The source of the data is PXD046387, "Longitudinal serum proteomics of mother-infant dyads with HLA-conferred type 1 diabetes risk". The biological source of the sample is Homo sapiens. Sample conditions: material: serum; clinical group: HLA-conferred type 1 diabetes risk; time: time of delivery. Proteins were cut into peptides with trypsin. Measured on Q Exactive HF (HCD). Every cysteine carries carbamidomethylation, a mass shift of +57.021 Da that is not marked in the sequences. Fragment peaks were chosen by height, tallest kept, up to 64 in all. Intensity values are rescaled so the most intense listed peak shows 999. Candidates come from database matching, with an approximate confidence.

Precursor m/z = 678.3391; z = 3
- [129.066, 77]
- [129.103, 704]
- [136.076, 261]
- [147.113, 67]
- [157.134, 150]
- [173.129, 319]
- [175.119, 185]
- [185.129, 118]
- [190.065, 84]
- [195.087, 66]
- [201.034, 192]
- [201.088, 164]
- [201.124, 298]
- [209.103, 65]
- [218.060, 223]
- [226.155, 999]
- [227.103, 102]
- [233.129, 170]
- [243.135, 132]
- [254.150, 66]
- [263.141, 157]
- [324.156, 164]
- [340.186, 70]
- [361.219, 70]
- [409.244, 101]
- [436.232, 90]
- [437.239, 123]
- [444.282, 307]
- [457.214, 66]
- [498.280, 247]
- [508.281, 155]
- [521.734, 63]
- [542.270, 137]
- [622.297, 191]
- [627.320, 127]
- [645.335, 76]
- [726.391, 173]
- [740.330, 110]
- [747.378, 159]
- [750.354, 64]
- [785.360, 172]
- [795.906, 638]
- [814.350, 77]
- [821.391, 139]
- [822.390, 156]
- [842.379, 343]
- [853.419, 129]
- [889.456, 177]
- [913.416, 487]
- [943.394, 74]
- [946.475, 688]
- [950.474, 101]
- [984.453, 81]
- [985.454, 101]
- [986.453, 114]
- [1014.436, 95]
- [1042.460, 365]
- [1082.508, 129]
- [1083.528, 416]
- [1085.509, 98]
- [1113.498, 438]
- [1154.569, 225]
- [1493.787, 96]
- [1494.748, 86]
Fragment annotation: 175.119 = y1 | 361.219 = y3 | 498.280 = y4 | 627.320 = y5 | 726.391 = y6 | 889.456 = y7 | 946.475 = y8 | 1083.528 = y9 | 542.270 = y9^2+ | 1154.569 = y10 | 747.378 = y13^2+ | 795.906 = y14^2+ | 218.060 = b2 | 950.474 = b9 | 190.065 = a2 | 324.156 = int(PPE) | 340.186 = int(PEI) | 437.239 = int(PPEI) | 508.281 = int(PPEIA) | 645.335 = int(PPEIAH) | 136.076 = Y immonium
Possible sequences:
  GCPKPPEIAHGYVEHSVR - 99%
Modifications: only the fixed ones | Formula: C89H137N27O26S | Monoisotopic mass: 2031.9949 Da | Precursor mass error: +0.3 ppm | Intensity explained: 36% | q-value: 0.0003 | Neutral mass: 2031.995 Da | Peptide ends: one end was not made by the enzyme